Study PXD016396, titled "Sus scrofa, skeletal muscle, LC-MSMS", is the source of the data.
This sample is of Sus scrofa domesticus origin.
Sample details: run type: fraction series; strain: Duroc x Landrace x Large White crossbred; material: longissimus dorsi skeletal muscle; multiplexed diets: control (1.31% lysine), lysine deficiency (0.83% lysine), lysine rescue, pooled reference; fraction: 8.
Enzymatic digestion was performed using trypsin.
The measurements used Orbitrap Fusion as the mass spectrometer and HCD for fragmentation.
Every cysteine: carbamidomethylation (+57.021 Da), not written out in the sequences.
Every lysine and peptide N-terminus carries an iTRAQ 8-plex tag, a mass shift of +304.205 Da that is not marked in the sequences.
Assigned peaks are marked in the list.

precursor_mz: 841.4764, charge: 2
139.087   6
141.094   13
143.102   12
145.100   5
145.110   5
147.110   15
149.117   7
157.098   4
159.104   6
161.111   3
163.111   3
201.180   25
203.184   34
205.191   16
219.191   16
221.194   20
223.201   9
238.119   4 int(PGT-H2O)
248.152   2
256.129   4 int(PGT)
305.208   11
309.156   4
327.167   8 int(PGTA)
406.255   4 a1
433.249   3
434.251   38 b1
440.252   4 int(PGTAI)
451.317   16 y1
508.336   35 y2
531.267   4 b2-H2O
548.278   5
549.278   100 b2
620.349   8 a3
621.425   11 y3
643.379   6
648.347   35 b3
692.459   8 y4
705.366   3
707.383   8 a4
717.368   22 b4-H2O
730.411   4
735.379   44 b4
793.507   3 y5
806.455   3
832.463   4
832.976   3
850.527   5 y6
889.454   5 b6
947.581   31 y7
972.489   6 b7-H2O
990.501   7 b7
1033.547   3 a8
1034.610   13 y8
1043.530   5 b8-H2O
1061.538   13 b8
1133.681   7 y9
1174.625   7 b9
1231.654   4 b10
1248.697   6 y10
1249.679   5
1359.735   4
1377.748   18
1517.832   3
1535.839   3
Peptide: EDVSPGTAIGK, 99%
Modified residues: only the fixed ones; Elemental formula: C59[13C]14H124N18[15N]2O24; Theoretical neutral mass: 1680.9508 Da; Error: -7.4 ppm; Intensity explained: 63%; Cleavages seen: 10 of 10; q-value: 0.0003; Observed mass: 1680.938 Da; Order not shown by the fragments: none